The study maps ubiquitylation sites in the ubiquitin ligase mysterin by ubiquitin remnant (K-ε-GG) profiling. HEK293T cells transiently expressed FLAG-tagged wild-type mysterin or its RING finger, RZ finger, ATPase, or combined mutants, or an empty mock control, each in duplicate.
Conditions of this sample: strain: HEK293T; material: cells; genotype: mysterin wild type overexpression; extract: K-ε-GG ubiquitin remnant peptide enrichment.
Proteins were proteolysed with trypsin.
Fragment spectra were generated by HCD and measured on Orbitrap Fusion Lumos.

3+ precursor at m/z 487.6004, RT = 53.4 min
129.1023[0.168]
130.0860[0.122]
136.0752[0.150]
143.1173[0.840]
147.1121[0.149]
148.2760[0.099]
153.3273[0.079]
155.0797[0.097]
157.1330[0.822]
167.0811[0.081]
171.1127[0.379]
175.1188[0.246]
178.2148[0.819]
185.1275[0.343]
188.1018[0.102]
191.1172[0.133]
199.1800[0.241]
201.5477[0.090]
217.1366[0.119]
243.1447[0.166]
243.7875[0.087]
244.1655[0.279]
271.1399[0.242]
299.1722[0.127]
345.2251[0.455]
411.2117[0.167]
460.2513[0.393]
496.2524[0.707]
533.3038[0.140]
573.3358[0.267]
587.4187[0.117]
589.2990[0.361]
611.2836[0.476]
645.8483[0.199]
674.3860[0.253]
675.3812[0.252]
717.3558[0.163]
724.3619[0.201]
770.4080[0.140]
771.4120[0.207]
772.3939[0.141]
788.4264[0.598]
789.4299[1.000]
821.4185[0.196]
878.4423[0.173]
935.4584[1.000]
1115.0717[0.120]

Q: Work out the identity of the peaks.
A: immonium Y at 136.0752 | a2 at 143.1173 | b2 at 171.1127 | y1 at 175.1188 | y7²⁺ at 411.2117 | y4 at 496.2524 | y10²⁺ at 589.2990 | y5 at 611.2836 | y11²⁺ at 645.8483 | y6 at 724.3619 | y7 at 821.4185 | y8 at 878.4423 | y9 at 935.4584

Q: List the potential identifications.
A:
* AVLK[GG]GGPLDGTYR (prob. 99%)

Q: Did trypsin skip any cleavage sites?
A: The peptide contains none.

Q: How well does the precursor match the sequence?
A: The error is +0.7 ppm relative to the theoretical m/z of 487.6001.

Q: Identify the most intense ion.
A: That's y9 at m/z 935.4584, in other words the last 9 residues (GGPLDGTYR), charge 1+.

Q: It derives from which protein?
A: Carbonic anhydrase 2 (CA2, P00918), residues 77 to 89.